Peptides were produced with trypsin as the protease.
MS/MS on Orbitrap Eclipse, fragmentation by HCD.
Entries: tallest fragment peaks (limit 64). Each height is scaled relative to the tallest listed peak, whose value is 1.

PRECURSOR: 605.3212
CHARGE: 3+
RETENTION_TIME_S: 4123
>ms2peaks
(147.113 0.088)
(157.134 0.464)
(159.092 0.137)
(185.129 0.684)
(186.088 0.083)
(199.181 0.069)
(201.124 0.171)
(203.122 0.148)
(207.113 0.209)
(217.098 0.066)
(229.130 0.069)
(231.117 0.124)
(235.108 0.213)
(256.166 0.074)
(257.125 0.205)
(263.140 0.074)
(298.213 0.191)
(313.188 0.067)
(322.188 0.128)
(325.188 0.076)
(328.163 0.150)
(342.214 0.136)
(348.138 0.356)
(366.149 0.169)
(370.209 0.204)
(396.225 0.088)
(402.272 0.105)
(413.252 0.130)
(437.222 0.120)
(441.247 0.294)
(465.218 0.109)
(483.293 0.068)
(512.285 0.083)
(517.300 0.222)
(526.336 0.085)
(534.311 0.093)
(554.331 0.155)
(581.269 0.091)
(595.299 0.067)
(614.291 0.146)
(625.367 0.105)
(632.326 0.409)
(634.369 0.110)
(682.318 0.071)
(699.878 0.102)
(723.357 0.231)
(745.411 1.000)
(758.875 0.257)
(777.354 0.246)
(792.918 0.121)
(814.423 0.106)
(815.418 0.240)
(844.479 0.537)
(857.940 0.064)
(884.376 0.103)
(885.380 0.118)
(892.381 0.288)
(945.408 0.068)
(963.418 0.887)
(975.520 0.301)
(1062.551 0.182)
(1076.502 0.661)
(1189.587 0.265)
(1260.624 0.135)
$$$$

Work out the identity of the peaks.
147.113 is y1; 157.134 is a2; 185.129 is b2; 186.088 is int(AGG); 256.166 is int(ALA); 257.125 is int(AGGA); 298.213 is b3; 313.188 is int(ALAG); 483.293 is b6; 526.336 is a7; 554.331 is b7; 595.299 is y11(2+); 614.291 is y6; 625.367 is b8; 723.357 is y15(2+); 758.875 is y16(2+); 777.354 is y7; 815.418 is y17(2+); 892.381 is y8; 945.408 is y9-18; 963.418 is y9; 1076.502 is y10; 1189.587 is y11; 1260.624 is y12

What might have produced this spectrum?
{"IALAGGAALIADYGHDGTK": "high"}

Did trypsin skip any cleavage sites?
Count: 0.